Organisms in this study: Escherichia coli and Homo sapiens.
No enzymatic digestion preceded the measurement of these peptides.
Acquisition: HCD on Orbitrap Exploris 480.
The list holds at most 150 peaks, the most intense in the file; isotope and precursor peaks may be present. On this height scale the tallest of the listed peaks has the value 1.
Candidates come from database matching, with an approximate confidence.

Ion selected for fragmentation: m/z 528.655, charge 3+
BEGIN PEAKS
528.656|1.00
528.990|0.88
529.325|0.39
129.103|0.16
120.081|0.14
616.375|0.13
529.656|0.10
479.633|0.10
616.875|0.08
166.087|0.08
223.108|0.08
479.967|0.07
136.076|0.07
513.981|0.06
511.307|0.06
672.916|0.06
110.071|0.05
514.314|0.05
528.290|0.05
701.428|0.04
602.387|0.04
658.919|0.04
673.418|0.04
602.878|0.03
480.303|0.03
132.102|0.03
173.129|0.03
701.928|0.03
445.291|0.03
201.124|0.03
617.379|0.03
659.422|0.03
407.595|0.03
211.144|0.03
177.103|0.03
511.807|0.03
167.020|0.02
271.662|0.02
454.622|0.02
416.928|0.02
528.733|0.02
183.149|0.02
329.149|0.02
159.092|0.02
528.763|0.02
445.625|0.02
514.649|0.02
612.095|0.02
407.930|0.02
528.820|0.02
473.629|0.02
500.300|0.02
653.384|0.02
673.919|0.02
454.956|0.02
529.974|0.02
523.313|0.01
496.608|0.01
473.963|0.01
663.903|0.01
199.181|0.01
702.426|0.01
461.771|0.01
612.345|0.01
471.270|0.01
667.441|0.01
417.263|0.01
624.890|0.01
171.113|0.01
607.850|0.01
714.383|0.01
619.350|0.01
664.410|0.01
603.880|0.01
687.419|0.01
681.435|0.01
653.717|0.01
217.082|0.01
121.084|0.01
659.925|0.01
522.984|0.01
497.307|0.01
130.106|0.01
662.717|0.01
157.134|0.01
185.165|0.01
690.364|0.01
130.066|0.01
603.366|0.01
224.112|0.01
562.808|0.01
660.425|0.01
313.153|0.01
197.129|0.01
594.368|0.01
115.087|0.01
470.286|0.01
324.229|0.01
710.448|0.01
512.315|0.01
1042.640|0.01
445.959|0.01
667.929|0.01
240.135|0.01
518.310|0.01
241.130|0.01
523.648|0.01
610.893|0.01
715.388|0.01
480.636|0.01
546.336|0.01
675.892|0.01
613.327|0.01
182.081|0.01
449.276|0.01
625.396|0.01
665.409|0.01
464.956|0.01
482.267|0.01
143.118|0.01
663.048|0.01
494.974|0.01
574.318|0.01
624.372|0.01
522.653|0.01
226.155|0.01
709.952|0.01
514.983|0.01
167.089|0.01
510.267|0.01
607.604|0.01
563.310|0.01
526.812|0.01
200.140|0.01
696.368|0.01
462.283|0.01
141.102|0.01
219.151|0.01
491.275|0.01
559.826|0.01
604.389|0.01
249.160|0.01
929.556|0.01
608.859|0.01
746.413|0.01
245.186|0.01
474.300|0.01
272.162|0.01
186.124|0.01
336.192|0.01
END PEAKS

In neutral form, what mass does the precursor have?
Subtract 1.00728 from the m/z and multiply the result by 3: 1582.943 Da.

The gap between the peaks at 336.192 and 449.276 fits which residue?
Subtraction gives 113.084, which matches the residue mass of leucine or isoleucine (L/I) (113.084).

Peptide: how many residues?
The peptide has 14 residues.

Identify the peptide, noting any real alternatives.
1) TRQRLAGRVPLIGF, 99%

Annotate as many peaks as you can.
166.09 y1, 223.11 y2, 336.19 y3, 449.28 y4, 546.34 y5, 929.56 y9, 1042.64 y10, 663.90 y12(2+), 494.97 y13(3+), 271.66 b4(2+), 470.29 b8(2+), 624.89 b11(2+), 681.44 b12(2+), 709.95 b13(2+), 241.13 b2-NH3, 461.77 b8-NH3(2+), 511.31 b9-NH3(2+), 559.83 b10-NH3(2+), 616.38 b11-NH3(2+), 672.92 b12-NH3(2+), 701.43 b13-NH3(2+), 522.65 precursor-H2O(3+), 522.98 precursor-NH3(3+), 528.66 precursor(3+), 324.23 int. PLI, 120.08 imm F, 121.08 imm F M+1, 167.09 y1 M+1, 224.11 y2 M+1, 272.16 b4(2+) M+1, 511.81 b9-NH3(2+) M+1, 616.88 b11-NH3(2+) M+1, 617.38 b11-NH3(2+) M+2, 625.40 b11(2+) M+1, 664.41 y12(2+) M+1, 673.42 b12-NH3(2+) M+1, 673.92 b12-NH3(2+) M+2, 701.93 b13-NH3(2+) M+1, 702.43 b13-NH3(2+) M+2, 710.45 b13(2+) M+1